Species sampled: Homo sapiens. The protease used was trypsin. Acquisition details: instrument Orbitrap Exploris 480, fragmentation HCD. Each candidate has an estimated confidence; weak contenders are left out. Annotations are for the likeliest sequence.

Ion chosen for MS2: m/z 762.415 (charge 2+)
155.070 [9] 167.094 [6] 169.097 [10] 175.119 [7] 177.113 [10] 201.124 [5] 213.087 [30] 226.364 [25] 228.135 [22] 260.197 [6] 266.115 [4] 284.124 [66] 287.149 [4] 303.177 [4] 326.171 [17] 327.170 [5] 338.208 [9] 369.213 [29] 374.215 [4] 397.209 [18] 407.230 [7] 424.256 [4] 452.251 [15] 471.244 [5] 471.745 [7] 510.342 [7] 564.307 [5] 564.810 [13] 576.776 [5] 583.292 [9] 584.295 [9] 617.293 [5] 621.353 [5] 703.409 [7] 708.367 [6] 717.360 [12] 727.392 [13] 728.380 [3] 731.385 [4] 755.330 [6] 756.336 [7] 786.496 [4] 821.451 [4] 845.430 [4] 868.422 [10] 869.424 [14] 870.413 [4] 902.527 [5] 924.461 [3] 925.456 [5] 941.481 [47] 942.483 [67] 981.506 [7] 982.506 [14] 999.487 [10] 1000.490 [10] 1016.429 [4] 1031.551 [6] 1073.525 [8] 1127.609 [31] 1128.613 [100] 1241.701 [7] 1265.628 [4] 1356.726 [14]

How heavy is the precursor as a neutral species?
M = (m/z − 1.00728) × 2 = 1522.815 Da.

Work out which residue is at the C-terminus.
Lysine (K)

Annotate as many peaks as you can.
260.197: y2 +IK
510.342: y4 +HL
786.496: y6 +LY
1127.609: y9 +PED
564.307: y9^2
169.097: b2 +AP
284.124: b3 +D
397.209: b4 +L
266.115: b3-H2O
369.213: a4

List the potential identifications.
APDLPEDLYHLIK [fairly high]

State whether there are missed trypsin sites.
No missed cleavages.

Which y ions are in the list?
y2, y4, y6 and y9.

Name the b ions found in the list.
b2, b3 and b4.